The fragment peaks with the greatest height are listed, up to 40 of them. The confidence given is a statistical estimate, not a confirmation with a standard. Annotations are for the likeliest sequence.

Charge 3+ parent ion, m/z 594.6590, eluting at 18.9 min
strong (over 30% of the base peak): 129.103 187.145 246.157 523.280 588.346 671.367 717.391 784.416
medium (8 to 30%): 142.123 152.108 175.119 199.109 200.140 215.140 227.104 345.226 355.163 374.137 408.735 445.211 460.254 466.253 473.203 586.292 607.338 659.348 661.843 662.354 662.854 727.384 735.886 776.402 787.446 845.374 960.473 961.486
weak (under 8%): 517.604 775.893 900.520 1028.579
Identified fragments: 175.119: y1+ +R | 246.157: y2+ +A | 659.348: y6+ | 787.446: y7+ +K | 900.520: y8+ +I | 1028.579: y9+ +Q | 607.338: y11++ +GQ | 671.367: y12++ +Q | 735.886: y13++ +E | 784.416: y14++ +P | 523.280: y14+++ | 215.140: b2+ +LT | 662.854: y12-NH3++ | 187.145: a2+ | 199.109: int(TP) | 200.140: int(KA) | 227.104: int(PE) | 355.163: int(PEQ)
Matches:
  LTPEQGQQIKANLDAR: 0.99
Modified residues: none
Explained intensity: 59%
Cleavages seen: 10 of 15
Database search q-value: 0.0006
Observed mass: 1780.955 Da

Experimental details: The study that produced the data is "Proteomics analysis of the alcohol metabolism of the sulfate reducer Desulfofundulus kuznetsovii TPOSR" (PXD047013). Source species: Desulfofundulus sp. TPOSR. Sample details: strain: TPOSR (DSM 110707); genome: GCF_011393055.1; material: cells; treatment: lactate (20 mM) as electron donor; time: mid-exponential phase. Digestion of the proteins employed trypsin. The instrument in this experiment was Orbitrap Exploris 480; ions were fragmented by HCD.